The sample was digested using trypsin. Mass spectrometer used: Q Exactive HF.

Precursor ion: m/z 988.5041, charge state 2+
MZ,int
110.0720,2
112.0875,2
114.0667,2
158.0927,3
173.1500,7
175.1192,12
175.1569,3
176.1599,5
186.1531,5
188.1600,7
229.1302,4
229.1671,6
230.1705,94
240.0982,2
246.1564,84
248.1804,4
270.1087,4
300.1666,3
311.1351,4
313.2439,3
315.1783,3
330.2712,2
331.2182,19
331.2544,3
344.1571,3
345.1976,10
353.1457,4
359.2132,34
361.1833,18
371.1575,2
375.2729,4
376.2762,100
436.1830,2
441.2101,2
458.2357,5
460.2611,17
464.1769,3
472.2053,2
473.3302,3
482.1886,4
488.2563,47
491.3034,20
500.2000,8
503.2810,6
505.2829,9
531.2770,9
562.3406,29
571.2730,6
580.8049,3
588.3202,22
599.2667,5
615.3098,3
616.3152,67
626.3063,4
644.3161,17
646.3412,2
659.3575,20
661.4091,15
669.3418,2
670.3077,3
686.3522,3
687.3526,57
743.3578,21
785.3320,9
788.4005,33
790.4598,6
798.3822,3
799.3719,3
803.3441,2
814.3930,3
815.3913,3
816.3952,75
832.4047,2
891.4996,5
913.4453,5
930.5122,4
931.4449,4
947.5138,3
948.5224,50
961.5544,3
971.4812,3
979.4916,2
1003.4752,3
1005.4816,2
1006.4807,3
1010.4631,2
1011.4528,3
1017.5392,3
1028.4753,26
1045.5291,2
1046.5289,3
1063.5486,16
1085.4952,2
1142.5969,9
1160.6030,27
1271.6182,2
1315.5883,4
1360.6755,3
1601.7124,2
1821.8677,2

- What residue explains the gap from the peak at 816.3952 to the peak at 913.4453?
  The two peaks differ by 97.0501; this matches proline (P), residue mass 97.0528.

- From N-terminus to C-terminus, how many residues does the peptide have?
  It has 14 residues.

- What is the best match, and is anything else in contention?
  [TMT6plex]-EEQAEPDGTEVADK[TMT6plex] - very strong

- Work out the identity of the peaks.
  y1 at 376.2762, y2 at 491.3034, y3 at 562.3406, y4 at 661.4091, y5 at 790.4598, y6 at 891.4996, y7 at 948.5224, y8 at 1063.5486, y9 at 1160.6030, y9++ at 580.8049, y11 at 1360.6755, b1 at 359.2132, b2 at 488.2563, b3 at 616.3152, b4 at 687.3526, b5 at 816.3952, b6 at 913.4453, b7 at 1028.4753, b8 at 1085.4952, b10 at 1315.5883, y7-H2O at 930.5122, y8-H2O at 1045.5291, y8-NH3 at 1046.5289, y9-H2O at 1142.5969, b4-H2O at 669.3418, b5-H2O at 798.3822, b5-NH3 at 799.3719, b7-H2O at 1010.4631, b7-NH3 at 1011.4528, a1 at 331.2182, a2 at 460.2611, a3 at 588.3202, a4 at 659.3575, a5 at 788.4005, prec-H2O++ at 979.4916, PDG internal at 270.1087, PDGT internal at 371.1575, PDGTE internal at 500.2000, PDGTEV internal at 599.2667, intact tag at 230.1705

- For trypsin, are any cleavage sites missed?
  The peptide contains none.